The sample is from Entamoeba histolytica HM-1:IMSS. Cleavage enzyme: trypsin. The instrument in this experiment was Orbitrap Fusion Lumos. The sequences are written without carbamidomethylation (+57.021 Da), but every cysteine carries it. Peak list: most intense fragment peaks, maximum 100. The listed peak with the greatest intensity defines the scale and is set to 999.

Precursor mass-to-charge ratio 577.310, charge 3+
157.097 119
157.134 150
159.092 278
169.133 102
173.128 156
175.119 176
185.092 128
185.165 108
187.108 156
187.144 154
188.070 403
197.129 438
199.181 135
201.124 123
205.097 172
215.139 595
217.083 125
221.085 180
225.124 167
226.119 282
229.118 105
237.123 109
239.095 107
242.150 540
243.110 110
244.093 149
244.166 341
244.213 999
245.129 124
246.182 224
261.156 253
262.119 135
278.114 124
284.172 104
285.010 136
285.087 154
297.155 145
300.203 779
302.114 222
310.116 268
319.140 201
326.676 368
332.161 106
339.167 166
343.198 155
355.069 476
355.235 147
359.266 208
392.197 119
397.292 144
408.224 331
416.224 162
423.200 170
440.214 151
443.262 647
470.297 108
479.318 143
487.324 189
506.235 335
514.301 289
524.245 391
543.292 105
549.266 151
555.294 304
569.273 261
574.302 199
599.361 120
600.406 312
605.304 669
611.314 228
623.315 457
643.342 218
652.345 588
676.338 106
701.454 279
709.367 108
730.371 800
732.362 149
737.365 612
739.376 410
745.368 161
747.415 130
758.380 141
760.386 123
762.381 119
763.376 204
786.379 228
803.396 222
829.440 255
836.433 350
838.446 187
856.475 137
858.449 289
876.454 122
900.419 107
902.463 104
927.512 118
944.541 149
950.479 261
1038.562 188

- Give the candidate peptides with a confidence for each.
  N[Deamidated]GHLTVYNETLQLVK (firm)

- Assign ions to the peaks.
  y4^2 (244.166), y2 (246.182), b3 (310.116), y3 (359.266), b4 (423.200), y4-NH3 (470.297), y4 (487.324), b5-H2O (506.235), b5 (524.245), y5 (600.406), b6-H2O (605.304), b6 (623.315), y6 (701.454), a7 (758.380), b7 (786.379), b8 (900.419), y8-NH3 (927.512), y8 (944.541)